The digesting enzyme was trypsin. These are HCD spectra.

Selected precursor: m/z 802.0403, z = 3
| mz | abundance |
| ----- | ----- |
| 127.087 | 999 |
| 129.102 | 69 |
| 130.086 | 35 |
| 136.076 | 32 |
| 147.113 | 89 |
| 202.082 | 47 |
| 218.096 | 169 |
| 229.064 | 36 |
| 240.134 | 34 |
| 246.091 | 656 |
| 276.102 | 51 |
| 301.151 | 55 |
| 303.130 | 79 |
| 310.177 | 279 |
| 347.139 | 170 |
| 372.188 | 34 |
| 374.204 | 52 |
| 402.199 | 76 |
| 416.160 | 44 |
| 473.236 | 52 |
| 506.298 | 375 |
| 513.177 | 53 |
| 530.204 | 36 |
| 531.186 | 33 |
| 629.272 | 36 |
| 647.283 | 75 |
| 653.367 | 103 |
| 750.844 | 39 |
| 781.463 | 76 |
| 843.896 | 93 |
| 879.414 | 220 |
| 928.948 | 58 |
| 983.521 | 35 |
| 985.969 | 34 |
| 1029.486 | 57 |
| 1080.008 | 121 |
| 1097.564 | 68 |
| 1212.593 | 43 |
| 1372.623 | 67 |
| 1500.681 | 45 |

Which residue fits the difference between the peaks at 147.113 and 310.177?
Here the gap is 163.064, a match for tyrosine (Y) with its residue mass of 163.063.

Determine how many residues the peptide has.
The peptide is 21 residues long.

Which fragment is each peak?
147.11	y1 +K
310.18	y2 +Y
506.30	y4 +PV
653.37	y5 +F
781.46	y6 +K
983.52	y8 +SD
1097.56	y9 +N
1212.59	y10 +D
1372.62	y11 +C(cam)
1500.68	y12 +Q
750.84	y12^2
843.90	y14^2 +SV
879.41	y15^2 +A
928.95	y16^2 +V
985.97	y17^2 +N
1029.49	y18^2 +S
1080.01	y19^2 +T
246.09	b2 +(carb)-AM
347.14	b3 +T
647.28	b6 +SNV
129.10	y1-18
130.09	y1-17
416.16	b4-18
530.20	b5-18
531.19	b5-17
629.27	b6-18
218.10	a2
202.08	int(SN)
301.15	int(SNV)
303.13	int(TSN)
372.19	int(SNVA)
402.20	int(TSNV)
136.08	immonium Y

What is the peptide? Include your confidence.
{"(carb)-AMTSNVASVQC(cam)DNSDKFPVYK": "confident, 99%"}

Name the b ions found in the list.
b2, b3 and b6.

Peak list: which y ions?
y1, y2, y4, y5, y6, y8, y9, y10, y11, y12, y14, y15, y16, y17, y18 and y19.